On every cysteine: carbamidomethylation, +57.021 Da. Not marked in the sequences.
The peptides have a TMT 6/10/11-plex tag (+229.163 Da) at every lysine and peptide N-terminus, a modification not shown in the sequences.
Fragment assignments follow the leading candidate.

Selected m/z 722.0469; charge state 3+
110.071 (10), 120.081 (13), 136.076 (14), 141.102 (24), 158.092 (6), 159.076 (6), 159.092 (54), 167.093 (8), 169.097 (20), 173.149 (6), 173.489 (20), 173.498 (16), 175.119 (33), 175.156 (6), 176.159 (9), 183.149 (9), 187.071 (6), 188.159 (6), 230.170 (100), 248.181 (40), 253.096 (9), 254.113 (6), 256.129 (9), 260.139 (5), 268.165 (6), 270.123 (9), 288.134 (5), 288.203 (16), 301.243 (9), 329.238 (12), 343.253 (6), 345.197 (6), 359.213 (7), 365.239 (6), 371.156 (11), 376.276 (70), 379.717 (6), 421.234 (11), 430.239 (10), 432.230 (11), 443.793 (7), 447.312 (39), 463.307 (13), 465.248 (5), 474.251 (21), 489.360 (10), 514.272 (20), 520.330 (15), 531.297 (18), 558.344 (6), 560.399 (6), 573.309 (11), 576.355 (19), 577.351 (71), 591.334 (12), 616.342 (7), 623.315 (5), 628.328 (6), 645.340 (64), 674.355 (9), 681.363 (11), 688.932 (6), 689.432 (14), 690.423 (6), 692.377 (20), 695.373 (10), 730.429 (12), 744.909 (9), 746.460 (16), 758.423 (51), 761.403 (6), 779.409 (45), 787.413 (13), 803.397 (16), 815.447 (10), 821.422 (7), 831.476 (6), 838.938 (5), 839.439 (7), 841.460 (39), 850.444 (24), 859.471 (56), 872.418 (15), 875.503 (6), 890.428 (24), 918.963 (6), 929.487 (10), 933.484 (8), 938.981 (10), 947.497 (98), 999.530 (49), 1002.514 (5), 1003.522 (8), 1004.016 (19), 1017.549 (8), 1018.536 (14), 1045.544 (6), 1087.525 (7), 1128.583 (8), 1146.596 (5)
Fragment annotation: 376.276 is y1, 463.307 is y2, 520.330 is y3, 577.351 is y4, 692.377 is y5, 779.409 is y6, 850.444 is y7, 947.497 is y8, 474.251 is y8^2, 1018.536 is y9, 345.197 is b1, 432.230 is b2, 531.297 is b3, 645.340 is b4, 758.423 is b5, 859.471 is b6, 1045.544 is b7, 1146.596 is b8, 761.403 is y6-18, 929.487 is y8-18, 465.248 is y8-18^2, 841.460 is b6-18, 1128.583 is b8-18, 730.429 is a5, 831.476 is a6, 1017.549 is a7, 141.102 is int. AP-28, 159.076 is int. AS, 169.097 is int. AP, 256.129 is int. PAS, 260.139 is int. TW-28, 270.123 is int. TW-18, 288.134 is int. TW, 371.156 is int. PASD, 159.092 is immonium W, 230.170 is tag ion
Suggested sequence: DSVNLTWTAPASDGGSK
ID confidence: confident
Modifications: only the fixed ones
Theoretical neutral mass: 2163.1214 Da
Precursor error: -1.1 ppm
Bond coverage: 16 of 16
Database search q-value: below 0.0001
Precursor neutral mass: 2163.119 Da
Order not shown by the fragments: none

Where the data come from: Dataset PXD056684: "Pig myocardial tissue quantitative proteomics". Sample organism: Sus scrofa domesticus. Sample conditions: strain: Large White; material: myocardial tissue. The proteins were cleaved with trypsin. Measured on Orbitrap Fusion (HCD).